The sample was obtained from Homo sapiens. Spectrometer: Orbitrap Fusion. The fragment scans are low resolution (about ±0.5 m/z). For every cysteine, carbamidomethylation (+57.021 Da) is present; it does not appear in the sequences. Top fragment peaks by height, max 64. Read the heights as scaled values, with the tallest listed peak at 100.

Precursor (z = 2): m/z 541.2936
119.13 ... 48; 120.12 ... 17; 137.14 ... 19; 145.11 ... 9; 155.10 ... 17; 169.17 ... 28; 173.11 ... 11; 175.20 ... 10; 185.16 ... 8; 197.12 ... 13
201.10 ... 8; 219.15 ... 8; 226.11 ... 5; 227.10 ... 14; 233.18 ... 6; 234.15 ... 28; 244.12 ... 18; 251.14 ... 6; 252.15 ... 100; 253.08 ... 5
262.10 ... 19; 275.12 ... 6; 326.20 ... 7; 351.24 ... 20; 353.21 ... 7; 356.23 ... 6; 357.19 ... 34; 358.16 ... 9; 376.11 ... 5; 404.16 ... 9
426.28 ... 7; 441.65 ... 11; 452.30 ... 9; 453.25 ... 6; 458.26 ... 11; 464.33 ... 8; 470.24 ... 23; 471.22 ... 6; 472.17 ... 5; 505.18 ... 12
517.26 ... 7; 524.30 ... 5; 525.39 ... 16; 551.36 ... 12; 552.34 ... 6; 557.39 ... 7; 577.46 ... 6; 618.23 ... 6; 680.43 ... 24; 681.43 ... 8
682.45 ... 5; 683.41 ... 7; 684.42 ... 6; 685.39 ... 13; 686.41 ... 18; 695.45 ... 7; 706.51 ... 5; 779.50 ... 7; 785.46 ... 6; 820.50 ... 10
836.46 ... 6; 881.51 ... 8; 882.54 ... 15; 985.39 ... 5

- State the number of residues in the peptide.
  Number of residues: 9.

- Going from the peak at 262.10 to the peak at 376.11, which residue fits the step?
  The observed gap, 114.01, agrees with the residue mass of asparagine (N), 114.04.

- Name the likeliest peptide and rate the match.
  1) TCNEIIVPK[Label:13C(6)15N(2)]: almost certain

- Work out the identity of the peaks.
  137.14 y1-H2O, 155.10 y1, 234.15 y2-H2O or a2, 244.12 b2-H2O, 252.15 y2, 262.10 b2, 351.24 y3, 376.11 b3, 464.33 y4, 505.18 b4, 577.46 y5, 618.23 b5, 706.51 y6, 820.50 y7

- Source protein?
  Hemogen (HEMGN, Q9BXL5), residues 328 to 336.

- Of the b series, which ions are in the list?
  b2, b3, b4 and b5.